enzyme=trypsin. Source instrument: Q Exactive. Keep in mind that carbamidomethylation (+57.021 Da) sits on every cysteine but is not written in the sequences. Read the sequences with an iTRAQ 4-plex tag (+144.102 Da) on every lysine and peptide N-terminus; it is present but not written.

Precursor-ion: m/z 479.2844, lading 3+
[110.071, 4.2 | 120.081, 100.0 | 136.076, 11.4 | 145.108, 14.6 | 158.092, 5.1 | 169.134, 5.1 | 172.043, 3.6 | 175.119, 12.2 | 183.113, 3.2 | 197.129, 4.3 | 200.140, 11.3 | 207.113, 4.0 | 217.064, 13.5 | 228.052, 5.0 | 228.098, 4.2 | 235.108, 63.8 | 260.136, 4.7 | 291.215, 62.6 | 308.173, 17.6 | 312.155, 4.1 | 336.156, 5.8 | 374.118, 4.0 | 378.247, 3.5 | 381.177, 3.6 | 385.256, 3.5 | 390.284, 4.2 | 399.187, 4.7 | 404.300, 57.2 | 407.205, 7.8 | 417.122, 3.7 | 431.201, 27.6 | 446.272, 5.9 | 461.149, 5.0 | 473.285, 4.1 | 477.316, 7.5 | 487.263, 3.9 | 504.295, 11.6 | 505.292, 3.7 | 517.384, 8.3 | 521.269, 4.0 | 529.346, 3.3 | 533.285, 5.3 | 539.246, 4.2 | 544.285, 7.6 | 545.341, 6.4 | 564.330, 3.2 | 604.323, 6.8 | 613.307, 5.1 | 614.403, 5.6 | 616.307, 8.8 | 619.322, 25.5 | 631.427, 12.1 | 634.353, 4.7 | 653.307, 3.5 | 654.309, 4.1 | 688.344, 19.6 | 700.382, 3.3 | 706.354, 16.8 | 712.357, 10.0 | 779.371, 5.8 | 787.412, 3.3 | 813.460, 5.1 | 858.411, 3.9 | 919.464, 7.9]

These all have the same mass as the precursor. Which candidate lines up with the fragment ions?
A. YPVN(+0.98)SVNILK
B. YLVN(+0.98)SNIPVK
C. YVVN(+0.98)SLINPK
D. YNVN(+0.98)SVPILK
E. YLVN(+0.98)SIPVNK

The peptide is YPVN(+0.98)SVNILK (A).

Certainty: 99%
Annotated peaks: 291.215 (y1); 404.300 (y2); 619.322 (b4); 688.344 (b5-18); 308.173 (b1); 706.354 (b5); 145.108 (cleaved tag); 631.427 (y4); 504.295 (b3); 136.076 (Y immonium); 517.384 (y3); 919.464 (b7); 614.403 (y4-17); 399.187 (internal PVN(+0.98)S); 312.155 (internal PVN(+0.98)); 473.285 (precursor-18^3); 787.412 (b6-18)